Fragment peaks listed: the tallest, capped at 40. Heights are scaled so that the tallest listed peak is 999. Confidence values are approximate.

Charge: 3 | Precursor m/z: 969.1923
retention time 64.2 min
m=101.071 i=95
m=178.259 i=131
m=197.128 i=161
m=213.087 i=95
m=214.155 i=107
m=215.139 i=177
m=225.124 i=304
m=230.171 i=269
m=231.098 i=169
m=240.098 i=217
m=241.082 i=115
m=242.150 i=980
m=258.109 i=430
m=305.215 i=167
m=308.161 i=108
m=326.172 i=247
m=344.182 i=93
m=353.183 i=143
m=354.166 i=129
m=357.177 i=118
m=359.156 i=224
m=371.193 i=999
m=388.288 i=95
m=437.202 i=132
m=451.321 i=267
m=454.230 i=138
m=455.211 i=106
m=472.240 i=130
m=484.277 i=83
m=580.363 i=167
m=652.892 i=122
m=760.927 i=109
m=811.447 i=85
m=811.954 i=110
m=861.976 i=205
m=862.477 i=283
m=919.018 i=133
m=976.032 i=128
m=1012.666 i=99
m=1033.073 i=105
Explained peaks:
- 451.321: y1 +K[+304.2071]
- 580.363: y2 +E
- 1012.666: y3 +K[+304.2071]
- 652.892: y5²⁺ +YE
- 760.927: y7²⁺ +SE
- 811.447: y8²⁺ +T
- 861.976: y9²⁺ +T
- 976.032: y11²⁺ +DI
- 242.150: b2 +IQ
- 371.193: b3 +E
- 484.277: b4 +I
- 225.124: b2-NH3
- 353.183: b3-H2O
- 354.166: b3-NH3
- 214.155: a2
- 197.128: internal IT-H2O
- 213.087: internal TE-H2O
- 215.139: internal IT
- 231.098: internal TE
- 240.098: internal QE-H2O
- 258.109: internal QE
- 326.172: internal EIT-H2O
- 344.182: internal EIT
- 357.177: internal QLD
- 359.156: internal TEQ
- 472.240: internal QEIT
- 101.071: immonium Q
- 305.215: intact tag
- 811.954: y8²⁺ 13C
- 862.477: y9²⁺ 13C
Top hit: IQEITEQLDITTSEYEK[+304.2071]EK[+304.2071]
Confidence: 99%
PTMs: a TMTpro tag on K17 and a TMTpro tag on K19; Precursor mass error: +2.9 ppm; Share of listed intensity explained: 83%; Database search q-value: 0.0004; Source protein: 60 kDa heat shock protein, mitochondrial (Hspd1, P63038); Position in protein: 371-389; Organism: Mus musculus; Neutral mass: 2904.555 Da

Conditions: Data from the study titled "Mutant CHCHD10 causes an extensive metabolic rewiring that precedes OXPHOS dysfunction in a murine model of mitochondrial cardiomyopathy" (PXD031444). In terms of species, the sample is from Mus musculus. Sample conditions: material: heart. Proteins were subjected to digestion with trypsin. Instrument used: Orbitrap Fusion Lumos. Fragmentation used: HCD.